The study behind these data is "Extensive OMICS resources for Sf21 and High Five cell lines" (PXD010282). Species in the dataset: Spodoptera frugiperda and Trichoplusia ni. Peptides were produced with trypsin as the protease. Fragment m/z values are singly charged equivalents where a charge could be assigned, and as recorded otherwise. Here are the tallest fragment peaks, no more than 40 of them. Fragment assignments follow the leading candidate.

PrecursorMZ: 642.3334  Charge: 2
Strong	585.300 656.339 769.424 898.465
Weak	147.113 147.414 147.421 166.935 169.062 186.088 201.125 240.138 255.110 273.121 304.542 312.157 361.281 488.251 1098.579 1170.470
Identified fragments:
m/z 488.251: y4
m/z 585.300: y5 +P
m/z 656.339: y6 +A
m/z 769.424: y7 +L
m/z 898.465: y8 +E
m/z 1098.579: y10 +SL
m/z 186.088: b2 +GQ
m/z 273.121: b3 +S
m/z 169.062: b2-17
m/z 255.110: b3-18
m/z 201.125: int(SL)
Likeliest peptide: GQSLELAPPESR (99%)
Elemental formula: C54H90N16O20
Calculated mass: 1282.6517 Da
Precursor mass error: +0.4 ppm
Bond coverage: 7 of 11
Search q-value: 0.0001
Protein: GTPase-activating protein (LOC113492784, A0A7E5VDD8)
Residues: 1278-1289
Protein's organism: Trichoplusia ni
Precursor neutral mass: 1282.652 Da